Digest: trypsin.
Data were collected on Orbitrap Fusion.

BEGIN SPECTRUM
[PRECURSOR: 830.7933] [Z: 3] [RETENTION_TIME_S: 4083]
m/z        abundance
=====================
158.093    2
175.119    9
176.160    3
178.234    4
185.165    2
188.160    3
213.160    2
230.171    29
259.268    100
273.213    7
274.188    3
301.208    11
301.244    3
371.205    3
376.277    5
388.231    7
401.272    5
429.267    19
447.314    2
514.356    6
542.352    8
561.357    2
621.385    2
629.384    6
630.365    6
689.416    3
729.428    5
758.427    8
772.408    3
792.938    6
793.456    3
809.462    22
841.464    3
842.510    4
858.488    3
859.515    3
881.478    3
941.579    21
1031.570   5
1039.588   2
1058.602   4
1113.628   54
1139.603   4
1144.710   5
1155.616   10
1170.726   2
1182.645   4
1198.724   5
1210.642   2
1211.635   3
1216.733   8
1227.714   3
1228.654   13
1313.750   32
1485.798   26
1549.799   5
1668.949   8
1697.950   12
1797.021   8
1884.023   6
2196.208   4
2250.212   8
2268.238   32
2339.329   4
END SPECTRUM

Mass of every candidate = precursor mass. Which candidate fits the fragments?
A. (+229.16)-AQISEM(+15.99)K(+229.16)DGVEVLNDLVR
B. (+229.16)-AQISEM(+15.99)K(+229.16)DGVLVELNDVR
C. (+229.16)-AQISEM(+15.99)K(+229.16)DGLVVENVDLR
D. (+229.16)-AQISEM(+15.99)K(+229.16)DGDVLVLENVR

D
Counting the matched b and y ions gives 13 for A, 11 for B, 10 for C and 17 for D.

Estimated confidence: almost certain, 99%
Annotated peaks: 1113.63 y10, 1313.75 b8-CH4SO, 230.17 whole tag, 1485.80 b10-CH4SO, 809.46 precursor-CH4SO³⁺, 941.58 y8, 429.27 b2, 1228.65 y11, 1697.95 b12-CH4SO, 301.21 b1, 175.12 y1, 758.43 b5, 1797.02 b13-CH4SO, 542.35 b3, 1668.95 y13-CH4SO, 273.21 a1, 388.23 y3, 630.37 y5, 629.38 b4, 514.36 a3, 1198.72 b7-CH4SO, 729.43 y6, 1549.80 b10, 401.27 a2, 842.51 y7, 371.21 y3-NH3, 793.46 y12²⁺, 274.19 y2, 1211.64 y11-NH3, 841.46 b6-CH4SO, 881.48 b12²⁺, 1039.59 y9-NH3, 1210.64 y11-H2O, 158.09 y1-NH3